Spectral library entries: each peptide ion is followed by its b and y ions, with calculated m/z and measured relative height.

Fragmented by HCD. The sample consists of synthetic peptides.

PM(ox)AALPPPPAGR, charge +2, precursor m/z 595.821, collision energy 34
mz 175.119; ab 766; label y1
mz 245.095; ab 154; label b2
mz 303.178; ab 53; label y3
mz 316.133; ab 135; label b3
mz 387.170; ab 182; label b4
mz 400.230; ab 73; label y4
mz 497.283; ab 62; label y5
mz 597.307; ab 1000; label b6
mz 691.389; ab 538; label y7

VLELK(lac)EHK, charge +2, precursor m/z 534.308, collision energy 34
mz 147.113; ab 74; label y1
mz 213.160; ab 354; label b2
mz 284.172; ab 273; label y2
mz 307.169; ab 7; label y4²⁺
mz 342.202; ab 102; label b3
mz 363.711; ab 48; label y5²⁺
mz 413.214; ab 95; label y3
mz 428.232; ab 61; label y6²⁺
mz 455.286; ab 8; label b4
mz 484.774; ab 239; label y7²⁺
mz 613.330; ab 358; label y4
mz 655.403; ab 7; label b5
mz 726.414; ab 450; label y5
mz 784.445; ab 8; label b6
mz 855.457; ab 1000; label y6
mz 921.504; ab 11; label b7
mz 968.541; ab 302; label y7

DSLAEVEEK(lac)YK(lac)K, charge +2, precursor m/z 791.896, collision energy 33
mz 147.113; ab 366; label y1
mz 203.066; ab 353; label b2
mz 316.150; ab 739; label b3
mz 347.229; ab 771; label y2
mz 387.187; ab 374; label b4
mz 510.292; ab 691; label y3
mz 516.230; ab 254; label b5
mz 615.298; ab 67; label b6
mz 710.408; ab 438; label y4
mz 839.451; ab 380; label y5
mz 968.494; ab 997; label y6
mz 1067.562; ab 1000; label y7
mz 1196.604; ab 676; label y8
mz 1267.642; ab 590; label y9

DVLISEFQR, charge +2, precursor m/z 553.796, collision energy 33
mz 175.119; ab 202; label y1
mz 215.103; ab 551; label b2
mz 290.148; ab 9; label y4²⁺
mz 303.178; ab 24; label y2
mz 328.187; ab 246; label b3
mz 333.664; ab 4; label y5²⁺
mz 390.206; ab 73; label y6²⁺
mz 441.271; ab 5; label b4
mz 450.246; ab 125; label y3
mz 579.289; ab 77; label y4
mz 666.321; ab 1000; label y5
mz 779.405; ab 621; label y6
mz 892.489; ab 415; label y7

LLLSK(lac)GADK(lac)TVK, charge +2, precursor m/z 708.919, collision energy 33
mz 147.113; ab 126; label y1
mz 227.175; ab 773; label b2
mz 246.181; ab 57; label y2
mz 340.259; ab 58; label b3
mz 347.229; ab 69; label y3
mz 427.292; ab 39; label b4
mz 495.777; ab 164; label y8²⁺
mz 539.293; ab 103; label y9²⁺
mz 547.345; ab 172; label y4
mz 595.835; ab 51; label y10²⁺
mz 662.372; ab 121; label y5
mz 733.409; ab 122; label y6
mz 790.430; ab 1000; label y7
mz 990.547; ab 371; label y8
mz 1077.579; ab 865; label y9
mz 1190.663; ab 502; label y10
mz 1303.747; ab 39; label y11

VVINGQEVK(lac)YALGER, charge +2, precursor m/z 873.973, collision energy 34
mz 175.119; ab 432; label y1
mz 199.144; ab 748; label b2
mz 304.162; ab 57; label y2
mz 312.228; ab 95; label b3
mz 361.183; ab 412; label y3
mz 426.271; ab 29; label b4
mz 474.267; ab 264; label y4
mz 483.293; ab 45; label b5
mz 545.304; ab 444; label y5
mz 708.367; ab 682; label y6
mz 740.394; ab 37; label b7
mz 908.484; ab 1000; label y7
mz 1007.552; ab 705; label y8
mz 1136.595; ab 793; label y9
mz 1264.653; ab 326; label y10
mz 1321.675; ab 832; label y11
mz 1435.718; ab 904; label y12
mz 1548.802; ab 399; label y13

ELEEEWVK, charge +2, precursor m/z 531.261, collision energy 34
mz 147.113; ab 762; label y1
mz 243.134; ab 241; label b2
mz 246.181; ab 535; label y2
mz 372.177; ab 58; label b3
mz 432.261; ab 575; label y3
mz 561.303; ab 476; label y4
mz 690.346; ab 760; label y5
mz 819.388; ab 1000; label y6
mz 932.472; ab 63; label y7

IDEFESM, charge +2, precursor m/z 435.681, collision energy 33
mz 150.058; ab 1000; label y1
mz 229.118; ab 481; label b2
mz 237.090; ab 340; label y2
mz 358.161; ab 337; label b3
mz 505.229; ab 32; label b4

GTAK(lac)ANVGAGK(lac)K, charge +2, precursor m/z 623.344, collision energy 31
mz 147.113; ab 189; label y1
mz 159.076; ab 155; label b2
mz 230.114; ab 69; label b3
mz 308.158; ab 5; label b6²⁺
mz 347.229; ab 108; label y2
mz 373.214; ab 43; label y7²⁺
mz 386.203; ab 99; label b8²⁺
mz 404.250; ab 244; label y3
mz 430.230; ab 100; label b4
mz 450.233; ab 4; label b10²⁺
mz 475.287; ab 147; label y4
mz 501.267; ab 47; label b5
mz 508.790; ab 85; label y9²⁺
mz 532.309; ab 694; label y5
mz 615.310; ab 84; label b6
mz 631.377; ab 193; label y6
mz 714.378; ab 31; label b7
mz 745.420; ab 549; label y7
mz 816.457; ab 1000; label y8
mz 1016.573; ab 197; label y9
mz 1087.611; ab 94; label y10
mz 1099.574; ab 5; label b11

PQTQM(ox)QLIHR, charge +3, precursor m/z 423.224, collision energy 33
mz 175.119; ab 1000; label y1
mz 312.178; ab 571; label y2
mz 425.262; ab 461; label y3
mz 455.225; ab 287; label b4
mz 538.346; ab 379; label y4